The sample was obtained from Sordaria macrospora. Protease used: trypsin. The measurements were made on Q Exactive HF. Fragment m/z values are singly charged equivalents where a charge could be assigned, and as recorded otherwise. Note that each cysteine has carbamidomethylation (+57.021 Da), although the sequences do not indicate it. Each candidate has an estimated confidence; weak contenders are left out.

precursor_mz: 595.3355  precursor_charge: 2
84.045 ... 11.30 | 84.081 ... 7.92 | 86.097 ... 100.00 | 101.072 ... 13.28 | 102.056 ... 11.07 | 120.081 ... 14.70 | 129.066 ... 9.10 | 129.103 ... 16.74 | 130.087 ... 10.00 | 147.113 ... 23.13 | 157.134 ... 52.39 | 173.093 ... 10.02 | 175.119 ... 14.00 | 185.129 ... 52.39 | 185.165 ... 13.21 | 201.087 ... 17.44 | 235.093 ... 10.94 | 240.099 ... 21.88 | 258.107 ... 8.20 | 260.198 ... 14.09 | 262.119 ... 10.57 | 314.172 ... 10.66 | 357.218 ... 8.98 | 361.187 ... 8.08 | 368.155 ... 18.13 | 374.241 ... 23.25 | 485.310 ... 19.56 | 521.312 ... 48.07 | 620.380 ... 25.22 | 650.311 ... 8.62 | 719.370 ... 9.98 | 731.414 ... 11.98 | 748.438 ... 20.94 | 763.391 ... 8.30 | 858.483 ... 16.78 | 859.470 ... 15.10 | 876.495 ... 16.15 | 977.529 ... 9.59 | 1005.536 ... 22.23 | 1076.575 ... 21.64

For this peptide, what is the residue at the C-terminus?
Lysine, K.

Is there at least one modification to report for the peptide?
No, none to report.

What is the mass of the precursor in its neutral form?
Evaluating 2 × (m/z − 1.00728) gives 1188.656 Da.

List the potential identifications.
IAEQQVFNIK 90%

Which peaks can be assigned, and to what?
84.045 Imm-E-18; 84.081 Imm-K-17; 86.097 Imm-L/I; 101.072 Imm-Q; 102.056 Imm-E; 120.081 Imm-F; 129.103 y1-18; 130.087 y1-17; 147.113 y1; 157.134 a2; 173.093 int(AE-28); 185.129 b2; 201.087 int(AE); 240.099 int(EQ-18); 258.107 int(EQ); 260.198 y2; 262.119 int(FN); 314.172 b3; 357.218 y3-17; 361.187 int(VFN); 374.241 y3; 521.312 y4; 620.380 y5; 731.414 y6-17; 748.438 y6; 859.470 y7-17; 876.495 y7; 1005.536 y8; 1076.575 y9

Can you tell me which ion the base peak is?
The peak at m/z 86.097 is Imm-L/I: the immonium ion of leucine or isoleucine.

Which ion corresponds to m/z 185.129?
The peak at m/z 185.129 belongs to b2, i.e. the first 2 residues (IA), charge 1+.

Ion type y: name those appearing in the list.
y1, y2, y3, y4, y5, y6, y7, y8 and y9.

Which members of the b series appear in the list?
b2 and b3.